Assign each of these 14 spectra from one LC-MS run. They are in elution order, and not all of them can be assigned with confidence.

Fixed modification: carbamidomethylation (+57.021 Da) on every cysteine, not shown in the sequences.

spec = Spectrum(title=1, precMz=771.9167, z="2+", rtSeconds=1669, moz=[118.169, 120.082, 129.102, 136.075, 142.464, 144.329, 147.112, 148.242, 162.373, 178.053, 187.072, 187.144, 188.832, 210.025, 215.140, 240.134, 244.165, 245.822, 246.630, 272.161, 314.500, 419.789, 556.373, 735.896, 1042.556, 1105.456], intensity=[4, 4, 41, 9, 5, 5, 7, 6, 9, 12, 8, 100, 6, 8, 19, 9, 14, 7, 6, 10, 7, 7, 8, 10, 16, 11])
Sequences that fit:
* TIGEVSATYKFTPK at M+1 [90%]
Matched intensity: 66% | Bonds covered: 5 of 13 | Source protein: Lamin-B1 (lmnb1, A0A1S3M8R8) | Residues: 477-490
What each peak is:
m/z 187.144: a2+
m/z 129.102: y1-H2O+
m/z 215.140: b2+
m/z 1042.556: y9+
m/z 244.165: y2+
m/z 272.161: b3+
m/z 136.075: immonium Y
m/z 187.072: int(GE)
m/z 147.112: y1+
m/z 120.082: immonium F

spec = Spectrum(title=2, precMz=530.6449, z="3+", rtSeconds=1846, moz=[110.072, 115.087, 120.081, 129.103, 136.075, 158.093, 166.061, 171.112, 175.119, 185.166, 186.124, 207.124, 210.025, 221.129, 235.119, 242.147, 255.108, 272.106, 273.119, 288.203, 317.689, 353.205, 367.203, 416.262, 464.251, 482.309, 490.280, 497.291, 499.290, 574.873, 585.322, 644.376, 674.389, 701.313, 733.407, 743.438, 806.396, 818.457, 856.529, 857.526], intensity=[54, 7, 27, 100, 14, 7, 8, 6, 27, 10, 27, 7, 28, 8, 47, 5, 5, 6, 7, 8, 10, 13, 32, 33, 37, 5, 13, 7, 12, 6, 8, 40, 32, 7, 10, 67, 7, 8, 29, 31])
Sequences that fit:
* AGKLEPHLVLDQLR at M+1 [98%]
Matched intensity: 57% | Bonds covered: 8 of 13
What each peak is:
m/z 743.438: y6+
m/z 110.072: immonium H
m/z 235.119: int(PH)
m/z 644.376: y5+
m/z 416.262: y3+
m/z 367.203: b7++
m/z 857.526: y7+ isotope
m/z 856.529: y7+
m/z 120.081: b3-H2O++
m/z 186.124: int(GK)
m/z 175.119: y1+
m/z 499.290: b5+
m/z 733.407: b7+
m/z 288.203: y2+
m/z 497.291: y8++
m/z 207.124: int(PH-CO)
m/z 158.093: y1-NH3+

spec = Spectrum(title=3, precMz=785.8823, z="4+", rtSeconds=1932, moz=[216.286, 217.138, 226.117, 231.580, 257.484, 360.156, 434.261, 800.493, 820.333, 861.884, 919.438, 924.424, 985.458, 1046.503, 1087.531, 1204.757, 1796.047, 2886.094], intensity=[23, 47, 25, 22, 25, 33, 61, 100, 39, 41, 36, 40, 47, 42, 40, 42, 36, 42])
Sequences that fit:
* IMDWYKENTAQKSYEAHEDPGVISVTK at M+1 [60%]
* anything else [40%]
What each peak is:
m/z 800.493: y8+
m/z 434.261: y4+
m/z 217.138: a2+
m/z 1087.531: y20++
m/z 360.156: b3+

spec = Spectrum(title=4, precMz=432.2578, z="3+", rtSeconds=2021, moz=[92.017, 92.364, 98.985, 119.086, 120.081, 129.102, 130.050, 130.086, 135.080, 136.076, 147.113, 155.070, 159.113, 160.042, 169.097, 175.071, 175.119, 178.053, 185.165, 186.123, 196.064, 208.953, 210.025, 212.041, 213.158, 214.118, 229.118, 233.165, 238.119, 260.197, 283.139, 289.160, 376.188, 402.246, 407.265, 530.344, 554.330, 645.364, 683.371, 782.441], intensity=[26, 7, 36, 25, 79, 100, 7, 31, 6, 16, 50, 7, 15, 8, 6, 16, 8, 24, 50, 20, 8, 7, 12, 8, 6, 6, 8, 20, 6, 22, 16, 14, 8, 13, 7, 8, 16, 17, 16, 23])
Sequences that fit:
* IVNGKVEFFLK at M+1 [99%]
Matched intensity: 53% | Bonds covered: 7 of 10
What each peak is:
m/z 129.102: y1-H2O+
m/z 120.081: immonium F
m/z 185.165: a2+
m/z 147.113: y1+
m/z 130.086: y1-NH3+
m/z 782.441: y6+
m/z 260.197: y2+
m/z 683.371: y5+
m/z 554.330: y4+
m/z 376.188: int(VEF)
m/z 407.265: y3+
m/z 213.158: b2+

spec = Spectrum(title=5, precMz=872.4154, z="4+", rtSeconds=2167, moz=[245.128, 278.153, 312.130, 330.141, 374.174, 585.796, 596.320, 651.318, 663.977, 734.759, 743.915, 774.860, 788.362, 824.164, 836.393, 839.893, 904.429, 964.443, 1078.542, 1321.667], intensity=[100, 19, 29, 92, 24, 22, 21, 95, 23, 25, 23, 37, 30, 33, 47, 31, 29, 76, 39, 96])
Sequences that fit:
* NSQIGNTWGKEEREHNHFPFIQGQPFEMK at M+1 [50%]
* anything else [50%]
What each peak is:
m/z 245.128: int(FP)
m/z 1321.667: y11+
m/z 651.318: y5+
m/z 330.141: b3+
m/z 964.443: y8+
m/z 836.393: y7+
m/z 312.130: b3-H2O+
m/z 374.174: int(PFE)
m/z 278.153: y2+

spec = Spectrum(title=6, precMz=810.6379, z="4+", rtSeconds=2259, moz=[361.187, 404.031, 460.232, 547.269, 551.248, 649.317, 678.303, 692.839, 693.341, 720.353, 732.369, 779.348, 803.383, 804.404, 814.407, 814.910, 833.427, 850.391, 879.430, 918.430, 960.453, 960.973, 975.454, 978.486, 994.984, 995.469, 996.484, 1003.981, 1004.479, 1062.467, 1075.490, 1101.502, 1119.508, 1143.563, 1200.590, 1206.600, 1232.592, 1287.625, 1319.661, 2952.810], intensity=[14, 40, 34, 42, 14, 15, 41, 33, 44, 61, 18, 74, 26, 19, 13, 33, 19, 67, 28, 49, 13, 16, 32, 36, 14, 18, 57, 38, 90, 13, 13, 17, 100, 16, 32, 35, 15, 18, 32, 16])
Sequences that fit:
* GFIREEAN(deam)GSGISYEGNHLDIKATMSPMGR at M+1 [90%]
Matched intensity: 69% | Bonds covered: 16 of 29 | Source protein: Cytolysin RTX-A-like (LOC106607311, A0A1S3S5L1) | Residues: 135-164
What each peak is:
m/z 1119.508: b11+
m/z 1004.479: y18++ isotope
m/z 779.348: y7+
m/z 850.391: y8+
m/z 720.353: y13-NH3++
m/z 918.430: b8+
m/z 547.269: y5+
m/z 678.303: y6+
m/z 1003.981: y18++
m/z 978.486: y9+
m/z 1206.600: y11+
m/z 460.232: y4+
m/z 814.910: y15++ isotope
m/z 1319.661: y12+
m/z 975.454: b9+
m/z 995.469: y18-NH3++
m/z 732.369: b6+
m/z 1101.502: b11-H2O+
m/z 1232.592: b12+
m/z 994.984: y18-H2O++
m/z 551.248: b11-H2O++
m/z 1062.467: b10+
m/z 814.407: y15++
m/z 960.453: y17++

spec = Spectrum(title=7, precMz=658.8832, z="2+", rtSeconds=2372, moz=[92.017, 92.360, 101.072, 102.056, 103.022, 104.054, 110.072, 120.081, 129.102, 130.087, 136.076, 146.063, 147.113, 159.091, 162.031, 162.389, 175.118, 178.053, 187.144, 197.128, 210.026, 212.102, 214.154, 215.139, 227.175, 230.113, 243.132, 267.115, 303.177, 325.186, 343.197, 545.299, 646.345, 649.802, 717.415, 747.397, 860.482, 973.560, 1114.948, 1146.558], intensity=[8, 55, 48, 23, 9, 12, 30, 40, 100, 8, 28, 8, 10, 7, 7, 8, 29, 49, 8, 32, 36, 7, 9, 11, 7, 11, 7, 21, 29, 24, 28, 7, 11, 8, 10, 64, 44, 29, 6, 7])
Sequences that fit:
* ITQLLTTLEQR at M+1 [99%]
Matched intensity: 43% | Bonds covered: 8 of 10 | Source protein: Protein POF1B isoform X1 (LOC106567888, A0A1S3LQT1) | Residues: 453-463
What each peak is:
m/z 747.397: y6+
m/z 101.072: immonium Q
m/z 860.482: y7+
m/z 197.128: b2-H2O+
m/z 973.560: y8+
m/z 303.177: y2+
m/z 175.118: y1+
m/z 343.197: b3+
m/z 325.186: b3-H2O+
m/z 102.056: immonium E
m/z 215.139: b2+
m/z 646.345: y5+
m/z 187.144: a2+
m/z 545.299: y4+

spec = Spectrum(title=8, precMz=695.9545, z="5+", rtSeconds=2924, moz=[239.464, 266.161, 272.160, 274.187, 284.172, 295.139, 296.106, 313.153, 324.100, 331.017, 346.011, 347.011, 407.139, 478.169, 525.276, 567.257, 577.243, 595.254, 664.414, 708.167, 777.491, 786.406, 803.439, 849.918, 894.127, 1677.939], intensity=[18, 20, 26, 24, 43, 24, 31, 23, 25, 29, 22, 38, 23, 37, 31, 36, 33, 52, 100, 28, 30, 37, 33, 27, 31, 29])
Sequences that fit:
* CYTAVIPTNVFGPHDNFNIEDGHVLPGLIHK at M+1 [55%]
* anything else [45%]
What each peak is:
m/z 664.414: y6+
m/z 595.254: b5+
m/z 284.172: y2+
m/z 567.257: a5+
m/z 577.243: b5-H2O+
m/z 296.106: a2+
m/z 777.491: y7+
m/z 272.160: int(TAV)
m/z 324.100: b2+
m/z 407.139: b3-H2O+
m/z 266.161: y2-H2O+

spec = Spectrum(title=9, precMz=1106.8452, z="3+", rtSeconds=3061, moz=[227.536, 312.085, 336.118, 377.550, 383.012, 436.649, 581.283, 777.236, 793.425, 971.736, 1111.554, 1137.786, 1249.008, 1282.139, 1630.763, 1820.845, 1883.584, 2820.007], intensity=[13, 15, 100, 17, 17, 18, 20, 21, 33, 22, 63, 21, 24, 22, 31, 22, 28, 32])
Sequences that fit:
* GDYMWSNNKEYKAVFQEDGNFVIYGWR at M+2 [60%]
* anything else [40%]
What each peak is:
m/z 336.118: b3+
m/z 1111.554: y9+
m/z 793.425: y6+
m/z 1630.763: y13+
m/z 581.283: y4+

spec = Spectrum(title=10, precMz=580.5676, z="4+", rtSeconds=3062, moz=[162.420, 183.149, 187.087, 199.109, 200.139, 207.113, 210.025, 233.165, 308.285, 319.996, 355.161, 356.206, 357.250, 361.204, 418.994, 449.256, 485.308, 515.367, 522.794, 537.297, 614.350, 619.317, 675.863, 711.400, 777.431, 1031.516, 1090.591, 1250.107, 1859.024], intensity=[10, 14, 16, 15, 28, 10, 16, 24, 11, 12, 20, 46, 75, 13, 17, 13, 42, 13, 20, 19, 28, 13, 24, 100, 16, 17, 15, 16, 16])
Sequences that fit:
* ETKKEDLVFIFWAPEGAPLK at M+1 [90%]
Matched intensity: 52% | Bonds covered: 6 of 19 | Source protein: Cofilin-2 (COF2, B5X8Y0) | Residues: 94-113
What each peak is:
m/z 711.400: y7+
m/z 357.250: y3+
m/z 356.206: y7++
m/z 485.308: y5+
m/z 614.350: y6+
m/z 675.863: b11++
m/z 355.161: int(APEG)
m/z 522.794: y18++++

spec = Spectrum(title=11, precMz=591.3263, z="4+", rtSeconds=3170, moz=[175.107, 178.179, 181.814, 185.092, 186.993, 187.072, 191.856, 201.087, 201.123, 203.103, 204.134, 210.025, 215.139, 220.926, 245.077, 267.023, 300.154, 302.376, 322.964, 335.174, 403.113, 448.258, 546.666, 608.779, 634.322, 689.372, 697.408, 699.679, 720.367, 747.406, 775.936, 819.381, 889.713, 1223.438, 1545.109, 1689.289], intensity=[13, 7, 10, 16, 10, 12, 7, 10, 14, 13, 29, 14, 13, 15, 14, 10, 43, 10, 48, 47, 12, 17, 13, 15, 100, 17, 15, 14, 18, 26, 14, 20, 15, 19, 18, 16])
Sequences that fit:
* TTLSKGELKDLLNAELGEIMGK at M+2 [90%]
Matched intensity: 43% | Bonds covered: 6 of 21 | Source protein: Protein S100 (S10I, B5XFM7) | Residues: 26-47
What each peak is:
m/z 634.322: y6+
m/z 335.174: y3+
m/z 300.154: int(GEL)
m/z 204.134: y2+
m/z 747.406: y7+
m/z 448.258: y4+
m/z 185.092: b2-H2O+
m/z 175.107: a2+
m/z 203.103: b2+

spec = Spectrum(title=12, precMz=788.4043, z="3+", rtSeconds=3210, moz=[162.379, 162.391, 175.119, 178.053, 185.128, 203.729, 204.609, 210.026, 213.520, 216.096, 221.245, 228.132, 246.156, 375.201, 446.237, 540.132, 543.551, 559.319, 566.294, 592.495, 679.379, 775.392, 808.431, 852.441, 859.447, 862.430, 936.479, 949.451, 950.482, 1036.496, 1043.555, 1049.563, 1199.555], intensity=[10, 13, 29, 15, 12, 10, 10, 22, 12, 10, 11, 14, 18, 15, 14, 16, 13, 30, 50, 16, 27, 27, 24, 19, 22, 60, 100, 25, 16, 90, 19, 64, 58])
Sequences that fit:
* LTDHVIEQILYSSSSELAEAR at M+2 [99%]
Matched intensity: 69% | Bonds covered: 14 of 20 | Source protein: Deoxynucleoside triphosphate triphosphohydrolase SAMHD1 (LOC106591291, A0ABM3EGV4) | Residues: 421-441
What each peak is:
m/z 936.479: b8+
m/z 1036.496: y10+
m/z 1049.563: b9+
m/z 862.430: y8+
m/z 1199.555: y11+
m/z 566.294: b5+
m/z 559.319: y5+
m/z 175.119: y1+
m/z 679.379: b6+
m/z 775.392: y7+
m/z 949.451: y9+
m/z 246.156: y2+
m/z 375.201: y3+
m/z 446.237: y4+
m/z 185.128: int(LA)

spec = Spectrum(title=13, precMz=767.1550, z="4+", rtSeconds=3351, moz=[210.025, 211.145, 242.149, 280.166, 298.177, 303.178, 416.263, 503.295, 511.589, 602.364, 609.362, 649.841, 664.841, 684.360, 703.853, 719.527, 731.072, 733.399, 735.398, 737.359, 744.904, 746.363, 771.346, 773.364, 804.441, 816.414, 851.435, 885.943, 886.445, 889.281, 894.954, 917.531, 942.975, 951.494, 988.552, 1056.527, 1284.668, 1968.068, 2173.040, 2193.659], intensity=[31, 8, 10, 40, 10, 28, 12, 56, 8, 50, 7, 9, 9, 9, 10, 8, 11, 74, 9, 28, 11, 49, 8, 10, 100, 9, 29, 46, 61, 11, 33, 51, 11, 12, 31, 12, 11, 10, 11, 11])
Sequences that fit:
* ITEHNKTGNVFYSPLSISSALAMVSLGAR at M+2 [90%]
Matched intensity: 74% | Bonds covered: 11 of 28
What each peak is:
m/z 804.441: y8+
m/z 733.399: y7+
m/z 886.445: b16-NH3++
m/z 503.295: y5+
m/z 917.531: y9+
m/z 602.364: y6+
m/z 746.363: b13++
m/z 885.943: b16-H2O++
m/z 280.166: int(SPL-H2O)
m/z 894.954: b16++
m/z 851.435: b15++
m/z 303.178: y3+
m/z 737.359: b13-H2O++
m/z 951.494: b17++
m/z 416.263: y4+
m/z 942.975: b17-NH3++
m/z 242.149: int(LGA)
m/z 298.177: int(SPL)
m/z 211.145: int(PL)

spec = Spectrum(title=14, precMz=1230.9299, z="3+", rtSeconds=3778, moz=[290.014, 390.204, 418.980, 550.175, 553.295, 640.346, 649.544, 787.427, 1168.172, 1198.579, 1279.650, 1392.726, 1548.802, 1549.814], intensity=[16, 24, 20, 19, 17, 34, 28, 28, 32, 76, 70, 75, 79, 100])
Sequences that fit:
* TPKTEVCSFIMDDDTATGAVGVLTYDLFHIQSR at M+3 [60%]
* anything else [40%]
What each peak is:
m/z 1549.814: y13+ isotope
m/z 1548.802: y13+
m/z 1392.726: y11+
m/z 1279.650: y10+
m/z 640.346: y5+
m/z 787.427: y6+
m/z 390.204: y3+

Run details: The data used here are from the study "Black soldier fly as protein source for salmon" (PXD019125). Taxon: Salmo salar. Conditions of this sample: material: skin mucus; time: 7 weeks of feeding. Digestion enzyme: trypsin. Which instrument and fragmentation? Q Exactive and HCD.